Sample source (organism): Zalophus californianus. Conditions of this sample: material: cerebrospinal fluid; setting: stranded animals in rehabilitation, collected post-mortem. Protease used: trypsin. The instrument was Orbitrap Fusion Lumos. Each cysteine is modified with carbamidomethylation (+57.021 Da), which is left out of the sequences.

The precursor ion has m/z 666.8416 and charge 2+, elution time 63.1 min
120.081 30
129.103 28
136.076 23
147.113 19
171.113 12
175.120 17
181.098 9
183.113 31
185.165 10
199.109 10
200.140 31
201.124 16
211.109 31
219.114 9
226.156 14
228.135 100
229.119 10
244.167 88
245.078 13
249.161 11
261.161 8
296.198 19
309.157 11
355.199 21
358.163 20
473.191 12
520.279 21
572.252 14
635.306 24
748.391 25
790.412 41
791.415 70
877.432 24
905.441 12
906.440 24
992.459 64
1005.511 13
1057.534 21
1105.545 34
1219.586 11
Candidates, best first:
#1 LNIDEIDFEPK (prob. 0.99)
Mods: none
Elemental formula: C60H93N13O21
Bond coverage: 9 of 10
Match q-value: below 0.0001
Source protein: Vascular cell adhesion protein 1 (VCAM1, A0A6J2DV80)
Peak identities: 120.08: imm(F); 129.10: y1-H2O; 147.11: y1; 200.14: a2; 201.12: int(ID-CO); 211.11: b2-NH3; 226.16: y2-H2O; 228.14: b2; 229.12: int(ID); 244.17: y2; 245.08: int(DE); 355.20: y3-H2O; 358.16: int(IDE); 473.19: int(DEID); 520.28: y4; 635.31: y5; 748.39: y6; 877.43: y7; 992.46: y8; 1105.55: y9; 1219.59: y10